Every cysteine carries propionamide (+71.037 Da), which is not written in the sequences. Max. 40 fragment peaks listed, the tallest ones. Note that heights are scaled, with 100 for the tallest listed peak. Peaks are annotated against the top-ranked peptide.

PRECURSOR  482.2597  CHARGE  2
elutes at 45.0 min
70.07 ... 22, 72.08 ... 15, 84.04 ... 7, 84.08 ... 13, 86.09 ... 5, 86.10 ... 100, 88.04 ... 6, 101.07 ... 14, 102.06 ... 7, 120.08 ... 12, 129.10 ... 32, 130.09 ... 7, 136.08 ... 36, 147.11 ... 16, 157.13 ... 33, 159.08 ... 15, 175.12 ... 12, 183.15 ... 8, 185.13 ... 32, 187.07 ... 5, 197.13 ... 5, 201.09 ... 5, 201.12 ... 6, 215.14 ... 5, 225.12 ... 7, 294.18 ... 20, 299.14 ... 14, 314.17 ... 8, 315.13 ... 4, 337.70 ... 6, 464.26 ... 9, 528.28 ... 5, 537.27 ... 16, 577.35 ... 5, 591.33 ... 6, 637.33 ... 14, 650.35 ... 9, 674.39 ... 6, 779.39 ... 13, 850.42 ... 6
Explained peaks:
mz,ion
147.11,y1+
294.18,y2+
537.27,y5+
650.35,y6+
779.39,y7+
850.42,y8+
185.13,b2+
314.17,b3+
129.10,y1-H2O+
130.09,y1-NH3+
157.13,a2+
159.08,int(AD-CO)
187.07,int(AD)
201.09,int(AE)
84.04,Imm-E-H2O
84.08,Imm-K-NH3
86.10,Imm-L/I
88.04,Imm-D
102.06,Imm-E
120.08,Imm-F
Peptide: LAELGADFK
P(correct): 0.99
Other contenders: none found
Modifications: none
Formula: C44H70N10O14
Theoretical neutral mass: 962.5073 Da
Mass error: -2.5 ppm
Share of listed intensity explained: 64%
Organism: Bos taurus
Observed mass: 962.505 Da

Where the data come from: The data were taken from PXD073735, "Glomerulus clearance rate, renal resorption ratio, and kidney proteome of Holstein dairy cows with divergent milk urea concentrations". Taxon: Bos taurus. Enzyme used for proteolysis: trypsin. Spectrometer: Q Exactive HF.